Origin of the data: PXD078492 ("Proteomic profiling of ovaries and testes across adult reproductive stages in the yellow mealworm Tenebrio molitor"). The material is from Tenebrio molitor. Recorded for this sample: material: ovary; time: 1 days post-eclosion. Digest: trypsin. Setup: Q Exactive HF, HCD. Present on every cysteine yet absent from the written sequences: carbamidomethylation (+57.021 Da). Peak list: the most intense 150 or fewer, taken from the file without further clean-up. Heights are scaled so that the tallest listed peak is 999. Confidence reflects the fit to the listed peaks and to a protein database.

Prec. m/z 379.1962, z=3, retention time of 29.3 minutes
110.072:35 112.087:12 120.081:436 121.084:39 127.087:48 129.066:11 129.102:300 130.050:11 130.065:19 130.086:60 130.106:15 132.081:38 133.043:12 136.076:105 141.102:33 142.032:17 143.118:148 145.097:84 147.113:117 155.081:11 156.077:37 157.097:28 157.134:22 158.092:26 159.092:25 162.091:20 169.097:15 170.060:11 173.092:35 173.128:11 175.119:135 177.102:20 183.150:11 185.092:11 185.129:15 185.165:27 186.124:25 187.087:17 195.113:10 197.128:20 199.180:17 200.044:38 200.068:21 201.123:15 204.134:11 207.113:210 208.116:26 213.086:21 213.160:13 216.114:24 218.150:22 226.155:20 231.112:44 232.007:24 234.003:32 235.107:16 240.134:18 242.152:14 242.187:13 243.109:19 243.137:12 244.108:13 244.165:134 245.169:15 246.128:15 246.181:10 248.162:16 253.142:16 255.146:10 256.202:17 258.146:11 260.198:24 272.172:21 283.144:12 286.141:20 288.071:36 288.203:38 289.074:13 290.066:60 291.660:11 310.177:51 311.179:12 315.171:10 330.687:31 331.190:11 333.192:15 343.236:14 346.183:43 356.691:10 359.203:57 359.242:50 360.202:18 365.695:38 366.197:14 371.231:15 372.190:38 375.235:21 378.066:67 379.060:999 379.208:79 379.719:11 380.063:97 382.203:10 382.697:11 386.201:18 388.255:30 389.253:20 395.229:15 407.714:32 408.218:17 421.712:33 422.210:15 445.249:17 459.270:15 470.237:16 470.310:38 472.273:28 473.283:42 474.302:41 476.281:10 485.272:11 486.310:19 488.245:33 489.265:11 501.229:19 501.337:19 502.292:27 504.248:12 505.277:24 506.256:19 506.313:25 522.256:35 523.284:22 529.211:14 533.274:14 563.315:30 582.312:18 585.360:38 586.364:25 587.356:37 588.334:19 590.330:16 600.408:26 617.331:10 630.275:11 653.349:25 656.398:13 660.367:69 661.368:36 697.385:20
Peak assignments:
y1 +R: 175.119
y2 +L: 288.203
y3 +A: 359.242
y4 +F: 506.313
y8²⁺: 504.248
b2 +KE: 258.146
b3 +Q: 386.201
b4 +D: 501.229
b5 +E: 630.275
y1-NH3: 158.092
y5-H2O: 617.331
b2-H2O: 240.134
b3-NH3²⁺: 185.092
R-NH3 immonium: 112.087
F immonium: 120.081
F immonium M+1: 121.084
Proposed sequence: KEQDEFALR (firm)
Monoisotopic mass: 1134.5669 Da
Cleavages seen: 8 of 8
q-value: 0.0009
Organism: Tenebrio molitor
Neutral mass: 1134.567 Da
Order taken from the database: none